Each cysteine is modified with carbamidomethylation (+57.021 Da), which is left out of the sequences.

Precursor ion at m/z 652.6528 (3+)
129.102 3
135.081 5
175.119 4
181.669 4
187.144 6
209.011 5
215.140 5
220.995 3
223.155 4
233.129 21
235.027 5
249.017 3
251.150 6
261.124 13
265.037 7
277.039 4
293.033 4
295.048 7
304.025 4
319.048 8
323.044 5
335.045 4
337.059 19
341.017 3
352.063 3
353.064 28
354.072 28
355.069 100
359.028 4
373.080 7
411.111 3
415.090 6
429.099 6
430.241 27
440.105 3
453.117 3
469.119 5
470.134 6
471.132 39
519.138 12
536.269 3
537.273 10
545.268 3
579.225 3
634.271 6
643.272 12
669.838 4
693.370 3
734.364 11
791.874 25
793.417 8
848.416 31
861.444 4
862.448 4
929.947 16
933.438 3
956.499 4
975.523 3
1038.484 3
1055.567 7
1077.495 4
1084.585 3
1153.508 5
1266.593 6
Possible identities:
1. PYIDELTRPNPDDPTGR (prob. 99%)
Molecular formula: C84H130N24O30
Theoretical neutral mass: 1954.9385 Da
Share of listed intensity explained: 27%
Observed mass: 1954.937 Da
Assigned peaks: y1+ = 175.119; y4+ = 430.241; y5+ = 545.268; y12++ = 669.838; y13++ = 734.364; y14++ = 791.874; y15++ = 848.416; y16++ = 929.947; b2+ = 261.124; y6-NH3+ = 643.272; a2+ = 233.129

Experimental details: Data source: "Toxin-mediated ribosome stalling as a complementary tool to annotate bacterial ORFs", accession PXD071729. Organism of origin: Mycobacterium tuberculosis H37Rv. Proteolysis was carried out with trypsin. MS/MS acquired on Orbitrap Eclipse.